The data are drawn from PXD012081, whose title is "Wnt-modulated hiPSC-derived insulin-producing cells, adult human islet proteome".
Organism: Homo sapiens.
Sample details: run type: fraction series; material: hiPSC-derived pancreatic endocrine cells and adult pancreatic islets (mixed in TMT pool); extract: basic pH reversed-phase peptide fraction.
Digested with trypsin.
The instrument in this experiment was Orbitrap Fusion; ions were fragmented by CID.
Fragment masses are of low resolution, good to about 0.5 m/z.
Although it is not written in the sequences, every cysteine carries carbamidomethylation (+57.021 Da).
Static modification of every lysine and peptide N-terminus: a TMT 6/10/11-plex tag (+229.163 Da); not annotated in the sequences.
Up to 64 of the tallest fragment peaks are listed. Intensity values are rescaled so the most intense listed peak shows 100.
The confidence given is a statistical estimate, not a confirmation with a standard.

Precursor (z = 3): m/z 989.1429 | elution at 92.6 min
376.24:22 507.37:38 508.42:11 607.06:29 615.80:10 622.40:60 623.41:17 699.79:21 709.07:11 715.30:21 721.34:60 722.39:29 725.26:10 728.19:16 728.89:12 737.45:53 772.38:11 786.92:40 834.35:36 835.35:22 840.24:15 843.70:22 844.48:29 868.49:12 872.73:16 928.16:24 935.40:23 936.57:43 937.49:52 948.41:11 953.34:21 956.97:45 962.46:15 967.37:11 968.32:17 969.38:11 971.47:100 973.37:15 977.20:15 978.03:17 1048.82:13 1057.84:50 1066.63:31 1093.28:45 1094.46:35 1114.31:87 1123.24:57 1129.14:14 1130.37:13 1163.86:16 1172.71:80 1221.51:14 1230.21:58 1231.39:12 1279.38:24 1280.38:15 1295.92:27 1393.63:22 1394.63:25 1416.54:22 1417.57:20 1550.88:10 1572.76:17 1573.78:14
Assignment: HTQEN[Deamidated]CETWGVNGETGTLVDMK
P(correct): 80%
Other contenders: HTQ[Deamidated]ENCETWGVNGETGTLVDMK [10%]
Protein: T-complex protein 1 subunit gamma (CCT3, P49368)
Taxon: Homo sapiens
What each peak is (best match): y1 (376.24); y2 (507.37); y2 isotope (508.42); b8++ (615.80); y3 (622.40); y3 isotope (623.41); b9++ (709.07); y4 (721.34); y4 isotope (722.39); b4 (725.26); b10++ (737.45); b11++ (786.92); y5 (834.35); y5 isotope (835.35); b5 (840.24); b12++ (843.70); y14++ (868.49); b13++ (872.73); y6 (935.40); b14++ (936.57); b17++ (1066.63); y8 (1093.28); y8 isotope (1094.46); b18++ (1123.24); b19++ (1172.71); b20++ or b8 (1230.21); y10 (1279.38); y10 isotope (1280.38); b21++ (1295.92); y11 (1393.63); b9 (1416.54); b9 isotope (1417.57); b11 (1572.76); b11 isotope (1573.78)